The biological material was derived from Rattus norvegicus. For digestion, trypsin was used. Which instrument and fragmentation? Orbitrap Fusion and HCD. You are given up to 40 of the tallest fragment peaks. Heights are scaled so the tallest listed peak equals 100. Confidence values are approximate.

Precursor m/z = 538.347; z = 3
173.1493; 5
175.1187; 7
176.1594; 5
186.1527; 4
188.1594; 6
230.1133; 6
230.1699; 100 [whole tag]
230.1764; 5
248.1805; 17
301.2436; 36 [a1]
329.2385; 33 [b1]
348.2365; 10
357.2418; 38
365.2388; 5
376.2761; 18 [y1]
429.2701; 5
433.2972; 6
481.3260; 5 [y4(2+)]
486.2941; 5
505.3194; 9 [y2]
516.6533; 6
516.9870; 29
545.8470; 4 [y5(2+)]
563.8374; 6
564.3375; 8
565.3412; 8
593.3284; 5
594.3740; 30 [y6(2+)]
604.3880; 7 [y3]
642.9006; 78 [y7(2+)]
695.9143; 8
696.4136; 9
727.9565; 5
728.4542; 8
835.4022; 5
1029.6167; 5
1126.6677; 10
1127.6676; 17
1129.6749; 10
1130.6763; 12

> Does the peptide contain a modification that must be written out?
Yes. Modification list: a TMT 6/10/11-plex tag on the N-terminus, a TMT 6/10/11-plex tag on K5 and a TMT 6/10/11-plex tag on K8.

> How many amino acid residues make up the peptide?
8 residues long.

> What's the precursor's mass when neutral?
The expression (m/z − 1.00728) × 3 evaluates to 1612.019 Da.

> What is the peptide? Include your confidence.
{"[TMT6plex]-VPPEK[TMT6plex]VEK[TMT6plex]": "99%"}